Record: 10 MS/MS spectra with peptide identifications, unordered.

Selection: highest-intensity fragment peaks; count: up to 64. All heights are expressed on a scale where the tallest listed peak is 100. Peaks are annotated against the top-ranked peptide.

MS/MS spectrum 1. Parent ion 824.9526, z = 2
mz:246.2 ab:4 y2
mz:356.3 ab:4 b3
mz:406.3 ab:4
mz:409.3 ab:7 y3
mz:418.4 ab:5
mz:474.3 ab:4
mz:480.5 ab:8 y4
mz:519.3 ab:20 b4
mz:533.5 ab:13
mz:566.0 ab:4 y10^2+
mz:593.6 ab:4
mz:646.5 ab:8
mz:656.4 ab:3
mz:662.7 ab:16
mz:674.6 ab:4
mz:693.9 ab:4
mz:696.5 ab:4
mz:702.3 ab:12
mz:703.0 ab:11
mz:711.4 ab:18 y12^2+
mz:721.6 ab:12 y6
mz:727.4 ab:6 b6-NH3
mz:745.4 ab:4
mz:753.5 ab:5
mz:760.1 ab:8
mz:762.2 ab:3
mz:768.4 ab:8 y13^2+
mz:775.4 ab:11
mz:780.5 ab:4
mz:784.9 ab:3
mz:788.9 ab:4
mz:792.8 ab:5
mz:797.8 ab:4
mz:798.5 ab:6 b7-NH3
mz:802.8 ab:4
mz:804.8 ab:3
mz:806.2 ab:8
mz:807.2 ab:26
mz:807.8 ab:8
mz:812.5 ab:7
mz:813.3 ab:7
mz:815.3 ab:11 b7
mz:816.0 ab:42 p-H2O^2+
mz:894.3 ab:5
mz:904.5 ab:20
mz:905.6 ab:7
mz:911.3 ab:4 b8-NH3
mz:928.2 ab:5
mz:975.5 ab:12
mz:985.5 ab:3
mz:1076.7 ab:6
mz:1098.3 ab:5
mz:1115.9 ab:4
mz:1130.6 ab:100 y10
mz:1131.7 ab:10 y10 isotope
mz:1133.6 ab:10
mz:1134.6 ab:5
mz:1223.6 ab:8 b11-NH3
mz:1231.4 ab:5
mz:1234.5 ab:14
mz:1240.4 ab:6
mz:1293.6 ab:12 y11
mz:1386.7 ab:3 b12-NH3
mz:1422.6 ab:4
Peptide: LNQYPQALQLAYVK
Match confidence: fairly high, 90%
Mods: none | Monoisotopic mass: 1647.8984 Da | Mass error: -4.7 ppm | Matched intensity: 48% | Neutral mass: 1647.891 Da

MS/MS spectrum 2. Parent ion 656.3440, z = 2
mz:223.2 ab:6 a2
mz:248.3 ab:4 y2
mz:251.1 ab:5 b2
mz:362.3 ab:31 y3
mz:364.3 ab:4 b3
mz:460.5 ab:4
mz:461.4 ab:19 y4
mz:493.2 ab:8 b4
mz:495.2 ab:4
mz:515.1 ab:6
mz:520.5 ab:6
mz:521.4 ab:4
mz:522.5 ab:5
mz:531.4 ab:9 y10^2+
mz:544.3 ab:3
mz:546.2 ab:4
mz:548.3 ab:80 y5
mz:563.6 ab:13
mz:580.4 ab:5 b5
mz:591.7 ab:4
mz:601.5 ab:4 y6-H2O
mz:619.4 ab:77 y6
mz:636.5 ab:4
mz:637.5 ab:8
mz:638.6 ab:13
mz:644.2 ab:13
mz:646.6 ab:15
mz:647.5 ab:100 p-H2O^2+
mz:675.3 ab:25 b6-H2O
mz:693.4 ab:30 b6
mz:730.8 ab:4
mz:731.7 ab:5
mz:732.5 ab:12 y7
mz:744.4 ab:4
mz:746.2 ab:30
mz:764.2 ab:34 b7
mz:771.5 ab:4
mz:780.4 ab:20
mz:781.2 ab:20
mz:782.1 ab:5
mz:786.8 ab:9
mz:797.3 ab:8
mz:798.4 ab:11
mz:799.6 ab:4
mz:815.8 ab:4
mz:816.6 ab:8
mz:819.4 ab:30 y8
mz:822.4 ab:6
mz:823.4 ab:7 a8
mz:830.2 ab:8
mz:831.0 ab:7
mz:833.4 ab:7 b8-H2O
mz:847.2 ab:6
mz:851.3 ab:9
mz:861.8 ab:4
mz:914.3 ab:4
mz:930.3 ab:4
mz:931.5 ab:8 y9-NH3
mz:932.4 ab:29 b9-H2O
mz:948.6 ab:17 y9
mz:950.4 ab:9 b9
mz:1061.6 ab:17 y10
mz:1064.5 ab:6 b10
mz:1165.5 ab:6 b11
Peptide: SYLESIASVNTK
Match confidence: high, 99%
Mods: none | Monoisotopic mass: 1310.6718 Da | Mass error: +1.3 ppm | Matched intensity: 67% | Neutral mass: 1310.673 Da

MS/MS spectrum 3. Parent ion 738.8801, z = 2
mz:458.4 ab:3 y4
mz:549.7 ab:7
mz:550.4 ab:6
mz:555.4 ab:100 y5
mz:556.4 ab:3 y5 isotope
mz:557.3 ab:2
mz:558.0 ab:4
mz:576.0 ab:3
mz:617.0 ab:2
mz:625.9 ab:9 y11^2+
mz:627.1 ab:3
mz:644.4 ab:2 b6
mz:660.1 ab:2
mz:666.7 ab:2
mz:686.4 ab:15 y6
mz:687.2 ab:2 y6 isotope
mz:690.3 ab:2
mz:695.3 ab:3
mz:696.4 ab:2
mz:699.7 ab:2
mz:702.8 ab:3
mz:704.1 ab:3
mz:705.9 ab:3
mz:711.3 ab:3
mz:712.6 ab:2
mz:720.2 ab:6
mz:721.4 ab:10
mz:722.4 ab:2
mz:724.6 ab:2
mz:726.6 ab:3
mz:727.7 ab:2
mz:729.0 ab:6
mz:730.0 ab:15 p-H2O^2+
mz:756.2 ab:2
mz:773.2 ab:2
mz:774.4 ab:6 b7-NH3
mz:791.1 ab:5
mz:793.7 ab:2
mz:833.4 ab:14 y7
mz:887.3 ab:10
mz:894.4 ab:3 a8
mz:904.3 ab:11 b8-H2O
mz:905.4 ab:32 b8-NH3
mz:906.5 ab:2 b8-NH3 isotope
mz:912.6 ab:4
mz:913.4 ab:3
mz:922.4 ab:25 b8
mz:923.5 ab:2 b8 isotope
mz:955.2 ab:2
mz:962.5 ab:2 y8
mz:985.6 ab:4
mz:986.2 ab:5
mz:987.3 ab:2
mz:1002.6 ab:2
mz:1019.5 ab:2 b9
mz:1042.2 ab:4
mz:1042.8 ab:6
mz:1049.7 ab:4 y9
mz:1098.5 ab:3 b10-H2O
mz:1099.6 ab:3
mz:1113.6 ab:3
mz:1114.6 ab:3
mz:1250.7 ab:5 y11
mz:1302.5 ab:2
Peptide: ILSNSEFMPPSVR
Match confidence: high, 99%
Mods: none | Monoisotopic mass: 1475.7442 Da | Mass error: +0.9 ppm | Matched intensity: 64% | Neutral mass: 1475.746 Da

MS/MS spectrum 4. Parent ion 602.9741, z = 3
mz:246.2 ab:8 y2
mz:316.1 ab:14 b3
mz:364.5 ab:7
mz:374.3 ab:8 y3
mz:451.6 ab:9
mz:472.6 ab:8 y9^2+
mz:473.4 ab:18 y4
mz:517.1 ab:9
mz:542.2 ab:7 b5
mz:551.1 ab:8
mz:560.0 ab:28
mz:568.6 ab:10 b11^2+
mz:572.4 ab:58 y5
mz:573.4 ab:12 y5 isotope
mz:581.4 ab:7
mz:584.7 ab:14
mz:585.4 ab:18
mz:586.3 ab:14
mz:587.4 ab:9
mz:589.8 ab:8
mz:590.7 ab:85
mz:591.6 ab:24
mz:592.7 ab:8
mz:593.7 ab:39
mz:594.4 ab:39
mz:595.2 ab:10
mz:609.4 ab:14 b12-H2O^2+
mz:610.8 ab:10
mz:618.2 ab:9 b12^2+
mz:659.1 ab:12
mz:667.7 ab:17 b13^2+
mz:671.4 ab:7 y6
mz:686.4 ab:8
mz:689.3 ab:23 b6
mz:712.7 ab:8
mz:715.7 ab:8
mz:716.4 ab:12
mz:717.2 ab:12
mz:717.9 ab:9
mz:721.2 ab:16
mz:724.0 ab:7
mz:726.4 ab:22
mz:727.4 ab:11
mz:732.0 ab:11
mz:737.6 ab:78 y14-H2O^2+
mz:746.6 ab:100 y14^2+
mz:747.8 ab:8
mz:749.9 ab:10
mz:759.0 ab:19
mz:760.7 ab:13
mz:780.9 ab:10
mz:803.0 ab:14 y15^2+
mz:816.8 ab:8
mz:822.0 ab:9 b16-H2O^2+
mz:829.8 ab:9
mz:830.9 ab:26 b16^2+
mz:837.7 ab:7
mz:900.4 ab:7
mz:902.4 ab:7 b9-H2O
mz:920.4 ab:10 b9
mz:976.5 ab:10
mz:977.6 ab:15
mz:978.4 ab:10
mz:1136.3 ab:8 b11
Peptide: SDIPEFSSGDTVVVQVK
Match confidence: high, 99%
Mods: none | Monoisotopic mass: 1805.9047 Da | Mass error: -2.3 ppm | Matched intensity: 43% | Neutral mass: 1805.900 Da

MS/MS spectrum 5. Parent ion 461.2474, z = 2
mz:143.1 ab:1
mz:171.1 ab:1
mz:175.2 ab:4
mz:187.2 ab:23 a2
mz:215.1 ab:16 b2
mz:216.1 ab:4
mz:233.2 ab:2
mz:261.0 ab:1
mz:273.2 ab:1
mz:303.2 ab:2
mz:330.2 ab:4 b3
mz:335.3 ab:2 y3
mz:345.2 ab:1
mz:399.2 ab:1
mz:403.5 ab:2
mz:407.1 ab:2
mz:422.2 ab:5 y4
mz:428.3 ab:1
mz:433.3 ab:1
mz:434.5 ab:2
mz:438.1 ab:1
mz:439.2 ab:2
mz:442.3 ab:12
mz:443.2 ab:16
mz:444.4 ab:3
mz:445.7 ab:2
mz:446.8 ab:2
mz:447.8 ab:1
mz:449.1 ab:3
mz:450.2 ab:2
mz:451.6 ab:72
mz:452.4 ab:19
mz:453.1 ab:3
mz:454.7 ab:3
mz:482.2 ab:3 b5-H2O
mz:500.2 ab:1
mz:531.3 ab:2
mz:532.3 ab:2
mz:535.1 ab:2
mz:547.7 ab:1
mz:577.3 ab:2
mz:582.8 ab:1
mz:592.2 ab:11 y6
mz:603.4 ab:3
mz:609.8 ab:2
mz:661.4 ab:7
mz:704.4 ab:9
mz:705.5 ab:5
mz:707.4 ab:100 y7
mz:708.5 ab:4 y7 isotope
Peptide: TIDGLSSTK
Match confidence: high, 99%
Mods: none | Monoisotopic mass: 920.4815 Da | Mass error: -1.3 ppm | Matched intensity: 45% | Neutral mass: 920.480 Da

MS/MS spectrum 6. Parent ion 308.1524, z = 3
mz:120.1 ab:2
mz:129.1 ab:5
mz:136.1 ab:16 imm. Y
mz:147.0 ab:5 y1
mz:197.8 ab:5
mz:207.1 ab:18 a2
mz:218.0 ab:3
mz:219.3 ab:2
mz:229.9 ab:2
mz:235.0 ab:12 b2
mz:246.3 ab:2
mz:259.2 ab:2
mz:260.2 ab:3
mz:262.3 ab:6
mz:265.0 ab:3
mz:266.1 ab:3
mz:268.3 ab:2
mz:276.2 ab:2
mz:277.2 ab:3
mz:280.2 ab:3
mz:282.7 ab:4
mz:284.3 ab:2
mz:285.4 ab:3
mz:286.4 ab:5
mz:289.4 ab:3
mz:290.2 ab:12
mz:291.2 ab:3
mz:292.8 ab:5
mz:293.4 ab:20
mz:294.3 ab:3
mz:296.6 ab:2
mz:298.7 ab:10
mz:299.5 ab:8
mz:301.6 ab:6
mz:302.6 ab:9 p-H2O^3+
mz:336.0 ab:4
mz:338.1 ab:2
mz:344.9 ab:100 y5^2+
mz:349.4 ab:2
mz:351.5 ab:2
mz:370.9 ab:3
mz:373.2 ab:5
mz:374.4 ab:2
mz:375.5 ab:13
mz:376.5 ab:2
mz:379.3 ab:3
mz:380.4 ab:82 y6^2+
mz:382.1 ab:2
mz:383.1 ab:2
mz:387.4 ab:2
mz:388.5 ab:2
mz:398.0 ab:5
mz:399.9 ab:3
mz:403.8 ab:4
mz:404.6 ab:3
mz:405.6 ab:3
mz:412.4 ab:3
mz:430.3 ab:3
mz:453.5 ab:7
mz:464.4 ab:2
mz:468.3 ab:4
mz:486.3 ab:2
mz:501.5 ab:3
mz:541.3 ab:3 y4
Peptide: YAFEQHK
Match confidence: high, 99%
Mods: none | Monoisotopic mass: 921.4345 Da | Mass error: +1.0 ppm | Matched intensity: 53% | Neutral mass: 921.435 Da

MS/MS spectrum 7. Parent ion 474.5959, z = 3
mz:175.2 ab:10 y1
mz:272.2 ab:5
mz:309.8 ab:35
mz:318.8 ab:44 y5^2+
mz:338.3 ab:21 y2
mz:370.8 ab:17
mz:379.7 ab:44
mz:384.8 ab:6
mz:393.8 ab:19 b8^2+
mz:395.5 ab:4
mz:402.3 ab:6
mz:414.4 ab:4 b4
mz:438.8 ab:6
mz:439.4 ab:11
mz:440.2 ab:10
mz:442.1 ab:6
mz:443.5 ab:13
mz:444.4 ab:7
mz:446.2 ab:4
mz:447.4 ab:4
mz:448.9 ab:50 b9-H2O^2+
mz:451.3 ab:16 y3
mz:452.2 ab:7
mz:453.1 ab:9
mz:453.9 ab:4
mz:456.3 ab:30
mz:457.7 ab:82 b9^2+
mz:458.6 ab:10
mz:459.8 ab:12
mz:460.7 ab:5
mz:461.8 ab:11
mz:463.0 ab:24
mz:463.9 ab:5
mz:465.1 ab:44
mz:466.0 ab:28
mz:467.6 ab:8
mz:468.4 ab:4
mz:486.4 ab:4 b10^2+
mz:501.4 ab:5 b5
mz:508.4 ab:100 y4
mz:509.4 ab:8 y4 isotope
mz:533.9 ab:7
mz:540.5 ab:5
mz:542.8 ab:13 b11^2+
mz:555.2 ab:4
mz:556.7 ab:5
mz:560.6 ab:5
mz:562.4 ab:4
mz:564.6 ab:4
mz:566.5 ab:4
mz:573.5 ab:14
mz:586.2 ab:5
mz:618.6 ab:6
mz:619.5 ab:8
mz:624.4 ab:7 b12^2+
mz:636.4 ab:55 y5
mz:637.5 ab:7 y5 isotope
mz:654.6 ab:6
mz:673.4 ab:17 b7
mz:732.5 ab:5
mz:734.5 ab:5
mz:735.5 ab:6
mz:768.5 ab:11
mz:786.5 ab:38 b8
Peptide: KTIASDGIQGLYR
Match confidence: high, 99%
Mods: none | Monoisotopic mass: 1420.7674 Da | Mass error: -1.1 ppm | Matched intensity: 51% | Neutral mass: 1420.766 Da

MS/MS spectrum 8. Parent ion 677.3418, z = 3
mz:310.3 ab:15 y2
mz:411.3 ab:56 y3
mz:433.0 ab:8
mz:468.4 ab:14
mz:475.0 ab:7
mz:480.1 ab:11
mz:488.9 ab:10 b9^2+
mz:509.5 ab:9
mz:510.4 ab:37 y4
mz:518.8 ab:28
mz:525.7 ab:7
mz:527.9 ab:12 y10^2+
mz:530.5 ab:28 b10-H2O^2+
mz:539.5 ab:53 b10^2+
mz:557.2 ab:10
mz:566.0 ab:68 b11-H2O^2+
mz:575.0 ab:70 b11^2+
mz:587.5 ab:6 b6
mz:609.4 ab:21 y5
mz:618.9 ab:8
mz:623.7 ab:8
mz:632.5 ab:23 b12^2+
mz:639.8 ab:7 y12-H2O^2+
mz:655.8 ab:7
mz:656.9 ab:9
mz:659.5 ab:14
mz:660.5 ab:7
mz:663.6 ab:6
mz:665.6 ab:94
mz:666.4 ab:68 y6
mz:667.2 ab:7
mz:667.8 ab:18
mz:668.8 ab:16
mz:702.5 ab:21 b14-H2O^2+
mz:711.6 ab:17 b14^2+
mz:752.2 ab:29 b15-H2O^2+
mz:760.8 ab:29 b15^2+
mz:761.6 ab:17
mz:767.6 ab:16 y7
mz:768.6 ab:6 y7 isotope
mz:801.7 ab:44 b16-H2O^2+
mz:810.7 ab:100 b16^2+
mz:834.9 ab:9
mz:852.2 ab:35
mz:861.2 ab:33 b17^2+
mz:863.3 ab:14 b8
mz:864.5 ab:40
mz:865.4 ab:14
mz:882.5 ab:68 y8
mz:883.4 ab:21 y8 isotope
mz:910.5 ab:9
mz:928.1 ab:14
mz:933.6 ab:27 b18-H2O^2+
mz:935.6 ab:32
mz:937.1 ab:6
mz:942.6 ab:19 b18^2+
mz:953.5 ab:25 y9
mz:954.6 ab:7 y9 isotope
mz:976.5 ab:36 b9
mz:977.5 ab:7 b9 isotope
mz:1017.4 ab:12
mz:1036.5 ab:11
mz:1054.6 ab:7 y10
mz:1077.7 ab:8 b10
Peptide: GTNADKFEITADTGVVTYK
Match confidence: high, 99%
Mods: none | Monoisotopic mass: 2029.0004 Da | Mass error: +1.6 ppm | Matched intensity: 68% | Neutral mass: 2029.004 Da

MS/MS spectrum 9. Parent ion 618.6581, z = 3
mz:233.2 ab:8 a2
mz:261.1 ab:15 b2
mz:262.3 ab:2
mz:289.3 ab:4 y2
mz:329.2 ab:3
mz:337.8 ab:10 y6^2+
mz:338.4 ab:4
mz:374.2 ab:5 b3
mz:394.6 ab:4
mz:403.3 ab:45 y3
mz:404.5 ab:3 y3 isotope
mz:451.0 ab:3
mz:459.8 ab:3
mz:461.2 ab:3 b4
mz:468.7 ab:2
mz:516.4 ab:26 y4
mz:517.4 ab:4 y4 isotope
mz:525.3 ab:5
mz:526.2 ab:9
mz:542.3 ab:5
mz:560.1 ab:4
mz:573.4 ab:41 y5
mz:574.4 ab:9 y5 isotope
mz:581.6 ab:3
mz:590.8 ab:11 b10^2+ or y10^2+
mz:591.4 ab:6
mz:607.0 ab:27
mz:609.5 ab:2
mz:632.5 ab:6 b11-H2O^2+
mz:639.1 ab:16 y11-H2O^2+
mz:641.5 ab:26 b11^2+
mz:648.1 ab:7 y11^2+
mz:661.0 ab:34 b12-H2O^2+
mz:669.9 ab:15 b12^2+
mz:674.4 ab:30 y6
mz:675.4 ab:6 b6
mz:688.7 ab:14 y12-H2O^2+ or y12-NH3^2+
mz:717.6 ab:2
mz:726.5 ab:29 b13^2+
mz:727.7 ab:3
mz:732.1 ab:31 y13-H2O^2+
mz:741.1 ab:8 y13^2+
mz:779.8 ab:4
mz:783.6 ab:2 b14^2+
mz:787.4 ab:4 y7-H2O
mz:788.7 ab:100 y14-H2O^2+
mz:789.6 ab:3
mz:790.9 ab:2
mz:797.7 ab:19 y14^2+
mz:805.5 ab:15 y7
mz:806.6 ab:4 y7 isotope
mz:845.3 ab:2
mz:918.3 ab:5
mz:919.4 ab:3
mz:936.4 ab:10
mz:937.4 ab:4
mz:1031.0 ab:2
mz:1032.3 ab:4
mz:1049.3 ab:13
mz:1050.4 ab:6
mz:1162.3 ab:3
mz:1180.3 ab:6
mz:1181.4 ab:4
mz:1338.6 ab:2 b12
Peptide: FLLSVDNFLMTGINNR
Match confidence: high, 99%
Mods: none | Monoisotopic mass: 1852.9506 Da | Mass error: +1.0 ppm | Matched intensity: 78% | Neutral mass: 1852.952 Da

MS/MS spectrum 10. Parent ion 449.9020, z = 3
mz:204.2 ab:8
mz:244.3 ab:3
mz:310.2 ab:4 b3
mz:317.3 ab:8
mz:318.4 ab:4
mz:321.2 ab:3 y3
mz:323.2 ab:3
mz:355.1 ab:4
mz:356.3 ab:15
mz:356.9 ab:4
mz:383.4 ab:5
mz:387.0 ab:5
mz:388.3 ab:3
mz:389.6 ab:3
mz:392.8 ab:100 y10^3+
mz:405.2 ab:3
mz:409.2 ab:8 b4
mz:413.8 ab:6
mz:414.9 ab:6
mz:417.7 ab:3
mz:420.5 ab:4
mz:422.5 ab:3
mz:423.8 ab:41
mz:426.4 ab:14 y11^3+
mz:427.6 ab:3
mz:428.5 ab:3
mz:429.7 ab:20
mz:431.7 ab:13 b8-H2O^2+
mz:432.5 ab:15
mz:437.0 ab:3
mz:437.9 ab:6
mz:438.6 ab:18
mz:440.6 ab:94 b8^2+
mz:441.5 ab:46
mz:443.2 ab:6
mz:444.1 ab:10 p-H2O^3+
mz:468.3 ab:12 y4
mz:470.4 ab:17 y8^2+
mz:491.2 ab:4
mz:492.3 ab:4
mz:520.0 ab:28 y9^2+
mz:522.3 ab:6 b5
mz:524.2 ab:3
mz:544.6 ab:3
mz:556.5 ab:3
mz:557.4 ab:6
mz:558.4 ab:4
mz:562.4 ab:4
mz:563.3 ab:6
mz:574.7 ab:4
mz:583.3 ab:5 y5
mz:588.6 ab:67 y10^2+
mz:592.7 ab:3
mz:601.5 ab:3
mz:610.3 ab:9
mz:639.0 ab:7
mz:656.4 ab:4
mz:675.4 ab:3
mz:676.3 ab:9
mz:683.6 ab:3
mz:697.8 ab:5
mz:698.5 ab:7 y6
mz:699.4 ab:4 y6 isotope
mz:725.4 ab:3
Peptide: ATHVLKDDFSSK
Match confidence: high, 99%
Mods: none | Monoisotopic mass: 1346.6830 Da | Mass error: +0.8 ppm | Matched intensity: 53% | Neutral mass: 1346.684 Da

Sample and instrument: Species listed for the study: Bathymodiolus thermophilus and Bathymodiolus azoricus. enzyme=trypsin. Fragments were measured at unit resolution, so match them within 0.5 m/z.